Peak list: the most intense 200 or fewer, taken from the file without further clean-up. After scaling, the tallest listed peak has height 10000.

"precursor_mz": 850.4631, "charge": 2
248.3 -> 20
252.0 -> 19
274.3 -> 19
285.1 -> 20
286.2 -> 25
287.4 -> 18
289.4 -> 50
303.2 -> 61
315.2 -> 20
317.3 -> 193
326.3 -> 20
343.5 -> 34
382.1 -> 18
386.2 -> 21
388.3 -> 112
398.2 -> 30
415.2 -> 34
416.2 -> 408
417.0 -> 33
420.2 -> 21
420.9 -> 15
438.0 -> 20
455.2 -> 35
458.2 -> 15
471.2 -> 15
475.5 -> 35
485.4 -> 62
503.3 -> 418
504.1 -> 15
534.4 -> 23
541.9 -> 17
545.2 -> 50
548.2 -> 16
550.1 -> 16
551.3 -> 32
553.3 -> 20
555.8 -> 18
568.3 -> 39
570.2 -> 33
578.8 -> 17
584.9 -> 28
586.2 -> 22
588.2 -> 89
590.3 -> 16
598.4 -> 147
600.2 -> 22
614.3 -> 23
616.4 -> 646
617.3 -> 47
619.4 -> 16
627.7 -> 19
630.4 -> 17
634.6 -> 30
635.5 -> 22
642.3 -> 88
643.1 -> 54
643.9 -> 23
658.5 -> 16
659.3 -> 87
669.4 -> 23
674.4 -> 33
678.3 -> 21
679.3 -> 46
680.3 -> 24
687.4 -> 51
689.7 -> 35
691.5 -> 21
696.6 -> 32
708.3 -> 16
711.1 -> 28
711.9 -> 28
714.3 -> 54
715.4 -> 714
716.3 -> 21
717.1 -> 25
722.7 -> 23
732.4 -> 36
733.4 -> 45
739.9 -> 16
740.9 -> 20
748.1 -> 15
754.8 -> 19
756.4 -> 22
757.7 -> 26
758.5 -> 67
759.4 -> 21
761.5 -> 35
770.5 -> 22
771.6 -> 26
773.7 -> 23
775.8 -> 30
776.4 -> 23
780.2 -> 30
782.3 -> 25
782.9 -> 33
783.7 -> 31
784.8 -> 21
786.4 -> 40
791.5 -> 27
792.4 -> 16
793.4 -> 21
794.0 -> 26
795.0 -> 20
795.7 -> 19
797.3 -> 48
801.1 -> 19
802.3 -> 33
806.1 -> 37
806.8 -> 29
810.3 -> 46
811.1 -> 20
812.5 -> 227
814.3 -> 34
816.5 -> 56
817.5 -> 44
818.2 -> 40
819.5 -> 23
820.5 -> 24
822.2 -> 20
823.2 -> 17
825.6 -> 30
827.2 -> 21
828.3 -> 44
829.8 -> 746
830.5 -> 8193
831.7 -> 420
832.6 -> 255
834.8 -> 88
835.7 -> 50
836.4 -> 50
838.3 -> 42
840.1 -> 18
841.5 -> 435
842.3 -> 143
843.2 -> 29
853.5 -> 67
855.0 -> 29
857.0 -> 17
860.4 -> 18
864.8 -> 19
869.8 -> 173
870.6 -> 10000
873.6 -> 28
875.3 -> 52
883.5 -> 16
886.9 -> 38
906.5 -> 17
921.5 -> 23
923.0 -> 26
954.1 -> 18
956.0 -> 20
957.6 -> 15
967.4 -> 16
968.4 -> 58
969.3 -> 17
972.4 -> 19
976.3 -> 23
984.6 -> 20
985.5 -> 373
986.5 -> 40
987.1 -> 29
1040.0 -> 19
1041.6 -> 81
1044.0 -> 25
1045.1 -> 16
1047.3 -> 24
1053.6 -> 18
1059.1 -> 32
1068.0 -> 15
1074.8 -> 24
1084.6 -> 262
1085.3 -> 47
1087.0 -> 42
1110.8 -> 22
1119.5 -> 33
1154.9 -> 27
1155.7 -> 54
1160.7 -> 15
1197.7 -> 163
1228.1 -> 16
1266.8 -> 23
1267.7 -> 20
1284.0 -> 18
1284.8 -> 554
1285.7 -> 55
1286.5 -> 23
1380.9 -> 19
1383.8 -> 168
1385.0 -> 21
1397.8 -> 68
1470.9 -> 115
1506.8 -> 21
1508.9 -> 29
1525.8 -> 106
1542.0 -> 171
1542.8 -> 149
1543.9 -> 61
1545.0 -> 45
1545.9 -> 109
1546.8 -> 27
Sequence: [TMT6plex]-SVSLVDPNNELQR (99%)
Modified residues: a TMT 6/10/11-plex tag on the N-terminus
Chemical formula: C69[13C]4H123N20[15N]O25
Monoisotopic mass: 1698.9104 Da
Precursor error: +0.8 ppm
Protein match: Uncharacterized protein (PAPYR_8494, A0ABQ8UAJ0)
Specificity: one end was not made by the enzyme
Residues whose order the peaks leave open: S1-S3, P7-R13
Peak labels: 870.6 = y7 | 985.5 = y8 | 1084.6 = y9 | 503.3 = b3 | 616.4 = b4 | 715.4 = b5 | 830.5 = b6 | 812.5 = b6-H2O | 841.5 = parent-H2O^2+ | 504.1 = b3 isotope | 617.3 = b4 isotope | 716.3 = b5 isotope | 831.7 = b6 isotope | 986.5 = y8 isotope

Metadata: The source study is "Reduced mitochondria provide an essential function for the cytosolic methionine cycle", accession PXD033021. The specimen is from Paratrimastix pyriformis. Recorded for this sample: material: cells; tmt channels: differential centrifugation subcellular fractions (LOPIT). Digestion was done with trypsin. Mass spectrometer Orbitrap Fusion, fragmentation CID. Fragment masses are of low resolution, good to about 0.5 m/z.